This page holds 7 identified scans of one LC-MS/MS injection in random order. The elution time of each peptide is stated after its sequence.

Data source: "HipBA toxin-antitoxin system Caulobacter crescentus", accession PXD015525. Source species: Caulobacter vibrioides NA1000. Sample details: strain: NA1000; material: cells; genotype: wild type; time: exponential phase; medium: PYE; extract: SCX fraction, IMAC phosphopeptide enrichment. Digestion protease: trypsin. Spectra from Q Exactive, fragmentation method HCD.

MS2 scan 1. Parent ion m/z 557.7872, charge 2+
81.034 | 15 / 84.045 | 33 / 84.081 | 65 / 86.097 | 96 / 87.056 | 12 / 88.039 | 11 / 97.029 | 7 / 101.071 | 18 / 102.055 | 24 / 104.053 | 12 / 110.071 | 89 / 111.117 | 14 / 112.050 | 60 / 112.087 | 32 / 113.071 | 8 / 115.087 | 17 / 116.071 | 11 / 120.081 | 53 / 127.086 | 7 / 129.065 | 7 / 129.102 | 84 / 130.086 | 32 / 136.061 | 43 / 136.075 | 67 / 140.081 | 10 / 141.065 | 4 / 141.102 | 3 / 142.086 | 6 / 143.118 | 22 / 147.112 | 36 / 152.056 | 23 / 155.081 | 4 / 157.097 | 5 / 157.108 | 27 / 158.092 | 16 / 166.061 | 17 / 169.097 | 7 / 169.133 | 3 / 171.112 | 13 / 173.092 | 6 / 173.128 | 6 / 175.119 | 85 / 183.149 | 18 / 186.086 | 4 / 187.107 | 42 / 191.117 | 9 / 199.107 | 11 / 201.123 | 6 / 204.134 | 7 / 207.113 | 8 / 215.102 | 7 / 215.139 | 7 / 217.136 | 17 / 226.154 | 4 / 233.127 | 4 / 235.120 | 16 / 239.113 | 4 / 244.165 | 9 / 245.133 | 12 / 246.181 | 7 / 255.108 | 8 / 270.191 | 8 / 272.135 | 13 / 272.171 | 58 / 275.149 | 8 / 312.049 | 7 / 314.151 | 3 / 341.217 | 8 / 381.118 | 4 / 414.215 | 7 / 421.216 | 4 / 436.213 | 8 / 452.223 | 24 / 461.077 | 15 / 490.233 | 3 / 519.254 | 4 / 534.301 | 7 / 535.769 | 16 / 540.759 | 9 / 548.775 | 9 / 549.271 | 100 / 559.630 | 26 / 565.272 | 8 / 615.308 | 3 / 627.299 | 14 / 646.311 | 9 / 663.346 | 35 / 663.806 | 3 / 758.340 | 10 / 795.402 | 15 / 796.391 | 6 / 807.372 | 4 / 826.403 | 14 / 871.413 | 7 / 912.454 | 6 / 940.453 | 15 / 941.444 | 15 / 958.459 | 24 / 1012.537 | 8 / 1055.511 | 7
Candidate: RYTLEYNR - 99%
What each peak is: Imm-E-H2O at 84.045 | Imm-L/I at 86.097 | Imm-N at 87.056 | Imm-E at 102.055 | Imm-R-NH3 at 112.087 | Imm-Y at 136.075 | y1-H2O at 157.108 | y1-NH3 at 158.092 | y1 at 175.119 | y2-NH3 at 272.135 | b3 at 421.216 | y3 at 452.223 | b4 at 534.301 | parent-H2O(2+) at 548.775 | parent-NH3(2+) at 549.271 | b5-NH3 at 646.311 | b5 at 663.346 | y6 at 795.402 | b6 at 826.403 | a7 at 912.454 | b7 at 940.453 | y7-NH3 at 941.444 | y7 at 958.459
tR = 16.2 min

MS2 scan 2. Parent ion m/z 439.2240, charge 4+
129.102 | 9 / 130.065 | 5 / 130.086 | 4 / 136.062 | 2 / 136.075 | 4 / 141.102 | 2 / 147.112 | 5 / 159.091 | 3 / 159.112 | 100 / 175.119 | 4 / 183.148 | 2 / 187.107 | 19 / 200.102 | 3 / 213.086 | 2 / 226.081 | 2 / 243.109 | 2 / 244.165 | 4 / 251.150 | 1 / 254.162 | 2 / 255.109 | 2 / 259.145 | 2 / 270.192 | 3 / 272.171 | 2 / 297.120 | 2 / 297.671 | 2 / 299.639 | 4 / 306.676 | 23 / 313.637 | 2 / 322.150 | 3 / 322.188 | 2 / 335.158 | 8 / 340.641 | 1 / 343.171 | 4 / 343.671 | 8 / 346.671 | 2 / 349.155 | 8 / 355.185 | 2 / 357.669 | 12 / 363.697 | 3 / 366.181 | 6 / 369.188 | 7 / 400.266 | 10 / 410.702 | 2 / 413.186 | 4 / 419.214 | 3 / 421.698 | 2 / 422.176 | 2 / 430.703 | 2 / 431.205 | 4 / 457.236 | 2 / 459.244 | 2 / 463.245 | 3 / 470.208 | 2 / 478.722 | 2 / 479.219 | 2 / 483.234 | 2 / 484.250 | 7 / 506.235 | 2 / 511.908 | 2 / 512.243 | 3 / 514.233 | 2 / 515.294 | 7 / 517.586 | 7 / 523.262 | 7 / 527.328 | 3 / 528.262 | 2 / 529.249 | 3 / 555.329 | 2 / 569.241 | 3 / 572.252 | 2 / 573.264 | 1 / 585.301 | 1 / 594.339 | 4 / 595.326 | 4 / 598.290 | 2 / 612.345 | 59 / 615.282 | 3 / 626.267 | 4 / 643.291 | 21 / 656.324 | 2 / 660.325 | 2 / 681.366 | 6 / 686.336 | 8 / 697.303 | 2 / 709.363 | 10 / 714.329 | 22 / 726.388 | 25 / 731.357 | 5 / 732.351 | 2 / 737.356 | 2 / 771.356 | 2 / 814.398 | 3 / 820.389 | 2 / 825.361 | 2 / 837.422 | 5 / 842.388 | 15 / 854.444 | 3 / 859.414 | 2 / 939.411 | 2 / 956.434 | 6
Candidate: SVADRWNAQNPDRPK - 99%
What each peak is: y1-H2O at 129.102 | y1-NH3 at 130.086 | y1 at 147.112 | Imm-W at 159.091 | a2 at 159.112 | b2 at 187.107 | int. AQ at 200.102 | int. PD at 213.086 | int. QN at 243.109 | y2 at 244.165 | int. RP at 254.162 | y5-H2O(2+) at 297.671 | y5(2+) at 306.676 | int. ADR at 343.171 | y6-NH3(2+) at 355.185 | y6(2+) at 363.697 | int. PDR at 369.188 | y3 at 400.266 | y7-NH3(2+) at 419.214 | y8(2+) at 463.245 | int. NPDR at 483.234 | b9-NH3(2+) at 506.235 | b5-NH3 at 512.243 | y4 at 515.294 | y13(3+) at 523.262 | int. ADRW at 529.249 | int. DRWN at 572.252 | y5-H2O at 594.339 | y5 at 612.345 | y6-NH3 at 709.363 | y6 at 726.388 | y7-NH3 at 837.422 | y7 at 854.444
tR = 14.7 min

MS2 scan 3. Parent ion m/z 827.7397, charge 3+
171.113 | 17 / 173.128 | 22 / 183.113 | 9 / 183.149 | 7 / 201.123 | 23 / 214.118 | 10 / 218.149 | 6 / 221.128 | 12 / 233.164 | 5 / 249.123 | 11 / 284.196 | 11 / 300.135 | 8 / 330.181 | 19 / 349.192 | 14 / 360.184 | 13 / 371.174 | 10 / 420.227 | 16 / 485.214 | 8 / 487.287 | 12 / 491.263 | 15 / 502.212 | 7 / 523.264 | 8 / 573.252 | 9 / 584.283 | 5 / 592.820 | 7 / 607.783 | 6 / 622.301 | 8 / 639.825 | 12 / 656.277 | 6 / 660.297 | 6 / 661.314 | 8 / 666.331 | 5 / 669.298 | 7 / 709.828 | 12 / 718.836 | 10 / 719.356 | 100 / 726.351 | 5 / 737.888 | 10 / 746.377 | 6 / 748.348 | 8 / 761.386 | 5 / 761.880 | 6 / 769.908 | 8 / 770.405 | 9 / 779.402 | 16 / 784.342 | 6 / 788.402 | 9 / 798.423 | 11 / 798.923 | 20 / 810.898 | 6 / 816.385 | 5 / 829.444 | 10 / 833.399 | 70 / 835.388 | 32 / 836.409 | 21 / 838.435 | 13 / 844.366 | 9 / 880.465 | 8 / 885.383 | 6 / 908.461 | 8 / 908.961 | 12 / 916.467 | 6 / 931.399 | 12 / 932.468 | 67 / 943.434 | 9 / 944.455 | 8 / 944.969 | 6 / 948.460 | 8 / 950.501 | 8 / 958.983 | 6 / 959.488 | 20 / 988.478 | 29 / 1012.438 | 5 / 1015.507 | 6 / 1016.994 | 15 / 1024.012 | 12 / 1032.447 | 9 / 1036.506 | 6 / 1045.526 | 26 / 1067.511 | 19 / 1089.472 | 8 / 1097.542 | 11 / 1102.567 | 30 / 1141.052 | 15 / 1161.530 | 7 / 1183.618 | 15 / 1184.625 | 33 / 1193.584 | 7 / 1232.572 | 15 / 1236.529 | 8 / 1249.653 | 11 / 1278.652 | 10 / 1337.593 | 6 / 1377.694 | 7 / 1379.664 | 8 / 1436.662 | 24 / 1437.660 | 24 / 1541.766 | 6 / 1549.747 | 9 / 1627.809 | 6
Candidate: VTFTGPGGHSYGAFGIVNPMAAMAK - 99%
What each peak is: int. GI at 171.113 | a2 at 173.128 | b2-H2O at 183.113 | b2 at 201.123 | int. VN at 214.118 | y2 at 218.149 | int. TF-CO at 221.128 | int. TF at 249.123 | int. PMA at 300.135 | b3-H2O at 330.181 | y3 at 349.192 | y7(2+) at 360.184 | int. PMAA at 371.174 | y4 at 420.227 | y5 at 491.263 | int. PMAAM at 502.212 | int. PMAAMA at 573.252 | b13-H2O(2+) at 607.783 | y6 at 622.301 | b15-H2O(2+) at 709.828 | b15(2+) at 718.836 | y7 at 719.356 | y8-NH3 at 816.385 | y8 at 833.399 | b9-H2O at 836.409 | y9 at 932.468 | y20(2+) at 988.478 | y21(2+) at 1016.994 | y22(2+) at 1067.511 | y11 at 1102.567 | y23(2+) at 1141.052 | b12 at 1161.530 | b13 at 1232.572 | y12 at 1249.653 | y14 at 1377.694 | b14 at 1379.664 | b15 at 1436.662 | b15 M+1 at 1437.660 | b16 at 1549.747 | y16 at 1627.809
tR = 29.2 min

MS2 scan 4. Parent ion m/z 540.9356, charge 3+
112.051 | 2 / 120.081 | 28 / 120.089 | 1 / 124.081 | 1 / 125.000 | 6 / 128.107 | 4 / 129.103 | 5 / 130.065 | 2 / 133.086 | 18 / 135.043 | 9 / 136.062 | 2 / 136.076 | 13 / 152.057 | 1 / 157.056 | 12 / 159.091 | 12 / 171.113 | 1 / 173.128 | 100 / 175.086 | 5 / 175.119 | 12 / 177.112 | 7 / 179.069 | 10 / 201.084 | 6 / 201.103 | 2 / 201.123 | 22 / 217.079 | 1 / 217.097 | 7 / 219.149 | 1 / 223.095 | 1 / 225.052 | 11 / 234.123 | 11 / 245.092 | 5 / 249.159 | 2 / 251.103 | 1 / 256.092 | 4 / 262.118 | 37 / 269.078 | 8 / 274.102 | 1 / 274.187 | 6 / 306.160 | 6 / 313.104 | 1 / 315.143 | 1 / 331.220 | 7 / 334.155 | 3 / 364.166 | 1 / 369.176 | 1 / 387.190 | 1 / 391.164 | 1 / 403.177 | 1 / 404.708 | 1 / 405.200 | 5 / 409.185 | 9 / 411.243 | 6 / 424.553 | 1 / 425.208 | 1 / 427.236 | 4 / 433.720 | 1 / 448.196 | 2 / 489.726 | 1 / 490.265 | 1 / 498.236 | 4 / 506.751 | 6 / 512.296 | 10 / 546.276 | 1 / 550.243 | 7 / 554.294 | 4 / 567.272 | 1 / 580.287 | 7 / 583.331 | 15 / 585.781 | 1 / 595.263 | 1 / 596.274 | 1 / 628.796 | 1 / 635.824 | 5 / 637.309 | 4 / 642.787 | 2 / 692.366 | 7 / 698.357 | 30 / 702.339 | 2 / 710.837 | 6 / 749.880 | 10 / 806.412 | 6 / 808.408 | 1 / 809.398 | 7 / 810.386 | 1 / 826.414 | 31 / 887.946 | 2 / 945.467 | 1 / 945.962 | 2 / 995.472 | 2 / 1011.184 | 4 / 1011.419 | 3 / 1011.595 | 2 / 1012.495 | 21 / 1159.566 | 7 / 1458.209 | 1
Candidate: TVFNFWQDATHVR - 99%
What each peak is: Imm-F at 120.081 | Imm-W at 159.091 | a2 at 173.128 | y1 at 175.119 | b2 at 201.123 | int. FN-CO at 234.123 | int. FN at 262.118 | y2 at 274.187 | int. FW-CO at 306.160 | int. WQ at 315.143 | int. FW at 334.155 | y7-H2O(2+) at 404.708 | y7-NH3(2+) at 405.200 | int. FNF at 409.185 | y3 at 411.243 | y10(3+) at 425.208 | int. NFW at 448.196 | y8-NH3(2+) at 498.236 | y8(2+) at 506.751 | y4 at 512.296 | y9(2+) at 580.287 | y5 at 583.331 | int. FNFW at 595.263 | y10-NH3(2+) at 628.796 | y10(2+) at 637.309 | y6 at 698.357 | y11(2+) at 710.837 | y7-H2O at 808.408 | y7-NH3 at 809.398 | y7 at 826.414 | y8-NH3 at 995.472 | y8 at 1012.495 | y9 at 1159.566
tR = 28.5 min

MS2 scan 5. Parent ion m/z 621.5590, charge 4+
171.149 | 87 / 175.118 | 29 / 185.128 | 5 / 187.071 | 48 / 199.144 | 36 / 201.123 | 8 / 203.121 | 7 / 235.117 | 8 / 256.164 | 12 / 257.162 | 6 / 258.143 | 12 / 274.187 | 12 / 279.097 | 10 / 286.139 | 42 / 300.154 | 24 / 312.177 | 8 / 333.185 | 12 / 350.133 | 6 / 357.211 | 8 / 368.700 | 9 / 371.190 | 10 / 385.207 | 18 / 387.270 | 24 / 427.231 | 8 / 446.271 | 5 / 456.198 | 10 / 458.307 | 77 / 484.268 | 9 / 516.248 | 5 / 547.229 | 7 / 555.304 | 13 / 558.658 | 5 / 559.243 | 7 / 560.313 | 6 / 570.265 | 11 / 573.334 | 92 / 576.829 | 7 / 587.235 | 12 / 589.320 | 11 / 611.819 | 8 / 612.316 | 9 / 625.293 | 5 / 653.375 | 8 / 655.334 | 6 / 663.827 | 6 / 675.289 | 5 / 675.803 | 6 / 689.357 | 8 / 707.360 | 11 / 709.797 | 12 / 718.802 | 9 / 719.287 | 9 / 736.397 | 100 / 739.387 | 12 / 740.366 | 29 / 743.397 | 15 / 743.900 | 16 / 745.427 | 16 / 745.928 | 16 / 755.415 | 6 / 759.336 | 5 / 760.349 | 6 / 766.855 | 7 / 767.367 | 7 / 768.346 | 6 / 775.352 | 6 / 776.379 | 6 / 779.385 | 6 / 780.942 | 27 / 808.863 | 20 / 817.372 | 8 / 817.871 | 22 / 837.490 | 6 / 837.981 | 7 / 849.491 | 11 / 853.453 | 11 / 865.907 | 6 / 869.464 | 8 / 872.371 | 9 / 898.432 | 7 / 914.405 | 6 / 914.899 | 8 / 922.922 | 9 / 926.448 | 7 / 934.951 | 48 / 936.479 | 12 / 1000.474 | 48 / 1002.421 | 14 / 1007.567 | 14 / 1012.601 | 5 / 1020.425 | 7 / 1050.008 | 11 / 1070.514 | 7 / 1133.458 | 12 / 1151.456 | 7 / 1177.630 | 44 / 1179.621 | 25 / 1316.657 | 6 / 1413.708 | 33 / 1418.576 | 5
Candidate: VVGEVMGNFHPHGDASIYDALVR - 99%
What each peak is: a2 at 171.149 | y1 at 175.118 | int. AL at 185.128 | int. GE at 187.071 | b2 at 199.144 | int. SI at 201.123 | int. HP at 235.117 | b3 at 256.164 | y2-NH3 at 257.162 | y2 at 274.187 | int. YD at 279.097 | int. VGE at 286.139 | int. DAL at 300.154 | int. YDA at 350.133 | a4 at 357.211 | y6(2+) at 368.700 | b4 at 385.207 | y3 at 387.270 | int. GNFH at 456.198 | y4 at 458.307 | y5 at 573.334 | y13(2+) at 707.360 | y6 at 736.397 | y14-NH3(2+) at 767.367 | b16-H2O(2+) at 808.863 | b16(2+) at 817.871 | b17-NH3(2+) at 865.907 | y17-NH3(2+) at 926.448 | y17(2+) at 934.951 | y18(2+) at 1000.474 | y19(2+) at 1050.008 | b10 at 1070.514 | y12 at 1316.657 | y13 at 1413.708
tR = 26.1 min

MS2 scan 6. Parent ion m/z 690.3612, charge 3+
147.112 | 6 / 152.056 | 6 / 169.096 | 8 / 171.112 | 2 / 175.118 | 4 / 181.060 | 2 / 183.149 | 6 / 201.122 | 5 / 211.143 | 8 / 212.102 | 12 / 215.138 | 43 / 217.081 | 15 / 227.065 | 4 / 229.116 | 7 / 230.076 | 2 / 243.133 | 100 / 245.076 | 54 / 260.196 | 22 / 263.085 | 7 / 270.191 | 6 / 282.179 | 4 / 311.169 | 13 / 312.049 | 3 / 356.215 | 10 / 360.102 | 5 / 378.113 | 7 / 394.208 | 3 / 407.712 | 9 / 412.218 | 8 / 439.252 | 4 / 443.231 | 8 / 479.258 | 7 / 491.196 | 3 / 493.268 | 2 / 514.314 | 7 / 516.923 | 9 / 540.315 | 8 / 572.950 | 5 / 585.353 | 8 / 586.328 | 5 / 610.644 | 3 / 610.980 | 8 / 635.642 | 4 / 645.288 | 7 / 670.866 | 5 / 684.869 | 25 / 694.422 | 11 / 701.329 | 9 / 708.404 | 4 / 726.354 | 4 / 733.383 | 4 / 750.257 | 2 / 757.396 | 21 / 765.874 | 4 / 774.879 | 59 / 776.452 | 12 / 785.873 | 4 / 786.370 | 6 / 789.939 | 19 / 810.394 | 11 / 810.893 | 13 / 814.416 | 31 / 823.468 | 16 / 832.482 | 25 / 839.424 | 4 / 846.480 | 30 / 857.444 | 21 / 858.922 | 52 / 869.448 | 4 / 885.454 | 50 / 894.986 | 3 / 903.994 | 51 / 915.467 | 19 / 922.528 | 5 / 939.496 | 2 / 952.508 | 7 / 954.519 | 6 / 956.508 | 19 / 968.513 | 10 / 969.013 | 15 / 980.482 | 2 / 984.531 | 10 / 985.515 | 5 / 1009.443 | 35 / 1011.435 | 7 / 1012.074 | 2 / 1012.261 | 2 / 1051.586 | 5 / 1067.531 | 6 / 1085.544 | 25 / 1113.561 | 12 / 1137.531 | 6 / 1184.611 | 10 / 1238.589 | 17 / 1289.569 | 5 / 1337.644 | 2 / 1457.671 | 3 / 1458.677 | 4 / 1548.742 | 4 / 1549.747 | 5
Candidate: RIPFAGDGAVEVRPIIDED - 99%
What each peak is: b3-H2O(2+) at 175.118 | int. GDG at 230.076 | y2-H2O at 245.076 | y2 at 263.085 | b2 at 270.191 | y3-H2O at 360.102 | y3 at 378.113 | b8(2+) at 407.712 | int. PIID at 439.252 | b9(2+) at 443.231 | y4 at 491.196 | b4 at 514.314 | b5 at 585.353 | b13(2+) at 684.869 | y6 at 701.329 | b7 at 757.396 | b15(2+) at 789.939 | b8 at 814.416 | y7-H2O at 839.424 | b16(2+) at 846.480 | b9 at 885.454 | b17-H2O(2+) at 894.986 | b17(2+) at 903.994 | y8 at 956.508 | b18(2+) at 968.513 | b18(2+) M+1 at 969.013 | b10 at 984.531 | y9-H2O at 1067.531 | y9 at 1085.544 | b11 at 1113.561 | y10 at 1184.611
tR = 25.5 min

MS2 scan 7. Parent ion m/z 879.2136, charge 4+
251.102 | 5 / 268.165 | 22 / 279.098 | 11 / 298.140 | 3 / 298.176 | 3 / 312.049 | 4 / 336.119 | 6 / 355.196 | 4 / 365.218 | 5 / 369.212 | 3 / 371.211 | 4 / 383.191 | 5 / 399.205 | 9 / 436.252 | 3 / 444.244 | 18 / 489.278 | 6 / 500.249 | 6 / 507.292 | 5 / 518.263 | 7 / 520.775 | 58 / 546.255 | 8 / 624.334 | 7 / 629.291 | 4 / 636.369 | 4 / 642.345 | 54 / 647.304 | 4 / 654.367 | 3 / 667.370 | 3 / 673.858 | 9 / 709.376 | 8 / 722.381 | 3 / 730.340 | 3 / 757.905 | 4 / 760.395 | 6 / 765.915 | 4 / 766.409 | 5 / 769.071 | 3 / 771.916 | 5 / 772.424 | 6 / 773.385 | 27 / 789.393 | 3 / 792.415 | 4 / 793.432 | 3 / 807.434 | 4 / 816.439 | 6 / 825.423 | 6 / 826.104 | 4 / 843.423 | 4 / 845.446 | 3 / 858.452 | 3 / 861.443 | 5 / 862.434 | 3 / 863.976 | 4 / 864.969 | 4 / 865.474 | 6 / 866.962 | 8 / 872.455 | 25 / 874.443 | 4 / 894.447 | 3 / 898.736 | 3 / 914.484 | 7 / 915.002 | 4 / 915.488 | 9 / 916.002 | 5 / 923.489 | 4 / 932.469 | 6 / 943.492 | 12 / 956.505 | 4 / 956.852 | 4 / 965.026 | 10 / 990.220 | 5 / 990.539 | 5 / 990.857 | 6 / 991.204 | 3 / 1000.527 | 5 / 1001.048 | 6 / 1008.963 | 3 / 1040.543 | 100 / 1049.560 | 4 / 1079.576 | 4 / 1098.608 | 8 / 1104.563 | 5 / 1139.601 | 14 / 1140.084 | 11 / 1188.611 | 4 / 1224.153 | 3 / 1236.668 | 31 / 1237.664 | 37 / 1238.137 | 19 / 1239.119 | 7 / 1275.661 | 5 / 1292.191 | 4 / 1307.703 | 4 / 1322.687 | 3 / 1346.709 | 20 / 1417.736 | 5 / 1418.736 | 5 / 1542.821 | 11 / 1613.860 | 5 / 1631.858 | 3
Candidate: YDGPITTLAPEAEREKPPAVAAPVPAVMPTPAEK - 99%
What each peak is: a2 at 251.102 | int. GPI at 268.165 | b2 at 279.098 | int. APE at 298.140 | b3 at 336.119 | int. EKP at 355.196 | int. PPAV at 365.218 | int. GPIT at 369.212 | int. DGPI at 383.191 | int. PAVM at 399.205 | int. PPAVA at 436.252 | y4 at 444.244 | int. PPAVAA at 507.292 | a5 at 518.263 | y10(2+) at 520.775 | b5 at 546.255 | y6-H2O at 624.334 | b6-H2O at 629.291 | y6 at 642.345 | b6 at 647.304 | y20(3+) at 667.370 | b7-H2O at 730.340 | y16-H2O(2+) at 765.915 | y16-NH3(2+) at 766.409 | y7 at 773.385 | b23(3+) at 792.415 | b8-H2O at 843.423 | b8 at 861.443 | y8 at 872.455 | b27(3+) at 914.484 | b9 at 932.469 | y9 at 943.492 | y28(3+) at 956.505 | y10 at 1040.543 | y11 at 1139.601 | y12 at 1236.668 | b24(2+) at 1237.664 | y13 at 1307.703
tR = 24.4 min